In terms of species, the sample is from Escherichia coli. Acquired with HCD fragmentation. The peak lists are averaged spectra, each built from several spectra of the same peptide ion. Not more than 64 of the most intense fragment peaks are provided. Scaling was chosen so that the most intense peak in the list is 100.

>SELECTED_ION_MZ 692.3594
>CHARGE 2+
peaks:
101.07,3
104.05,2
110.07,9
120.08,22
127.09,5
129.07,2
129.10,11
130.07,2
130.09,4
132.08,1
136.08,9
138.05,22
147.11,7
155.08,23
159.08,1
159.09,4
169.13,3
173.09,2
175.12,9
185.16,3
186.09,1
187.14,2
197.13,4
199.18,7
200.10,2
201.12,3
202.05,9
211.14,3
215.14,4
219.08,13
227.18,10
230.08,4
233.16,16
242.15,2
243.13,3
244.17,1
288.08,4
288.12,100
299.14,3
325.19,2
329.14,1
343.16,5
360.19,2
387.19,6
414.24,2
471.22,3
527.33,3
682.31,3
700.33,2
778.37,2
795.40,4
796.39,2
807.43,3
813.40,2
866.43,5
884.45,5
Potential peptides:
1. NDLQGATLAIVPGD, 99%
Protein match: Uridine phosphorylase (udp, P12758); Protein positions: 14-27; Organism: Escherichia coli; Residues the ladder does not order: N1-D2, G5-T7, P12-D14
Fragment ions: Imm-Q (101.07) | b2 (230.08) | y3 (288.12) | b3 (343.16) | y4 (387.19) | b4 (471.22) | b7-H2O (682.31) | b7 (700.33) | b8-H2O (795.40) | b8-NH3 (796.39) | b8 (813.40) | b9-H2O (866.43) | b9 (884.45)